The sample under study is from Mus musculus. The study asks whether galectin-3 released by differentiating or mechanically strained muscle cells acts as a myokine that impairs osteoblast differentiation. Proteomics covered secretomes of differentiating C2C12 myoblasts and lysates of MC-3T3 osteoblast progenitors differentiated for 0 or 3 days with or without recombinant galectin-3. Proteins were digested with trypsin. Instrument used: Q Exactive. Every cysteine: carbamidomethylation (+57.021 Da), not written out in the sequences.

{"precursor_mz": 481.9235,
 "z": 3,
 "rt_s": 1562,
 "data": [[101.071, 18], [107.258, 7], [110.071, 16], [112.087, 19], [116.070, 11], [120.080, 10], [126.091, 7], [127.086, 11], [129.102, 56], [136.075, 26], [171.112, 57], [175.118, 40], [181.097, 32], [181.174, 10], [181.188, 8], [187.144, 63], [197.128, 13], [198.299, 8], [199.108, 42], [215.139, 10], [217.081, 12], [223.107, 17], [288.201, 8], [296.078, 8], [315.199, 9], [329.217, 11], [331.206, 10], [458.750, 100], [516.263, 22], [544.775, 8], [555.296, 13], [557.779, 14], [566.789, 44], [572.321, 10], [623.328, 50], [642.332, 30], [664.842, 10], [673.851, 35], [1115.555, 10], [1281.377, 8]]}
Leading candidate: PTITDGSLSGPSRR (0.99)
Taxon: Mus musculus
Observed mass: 1442.749 Da
Stretches of unproven order: G6-S9, G10-R13
Labelled peaks:
175.118  y1
572.321  y5
458.750  y9++
516.263  y10++
566.789  y11++
623.328  y12++
673.851  y13++
199.108  b2
555.296  y5-NH3
642.332  y6-NH3
557.779  y11-H2O++
664.842  y13-H2O++
181.097  b2-H2O
171.112  a2
187.144  TI-CO internal
197.128  TI-H2O internal
215.139  TI internal
217.081  TD internal
112.087  imm R-NH3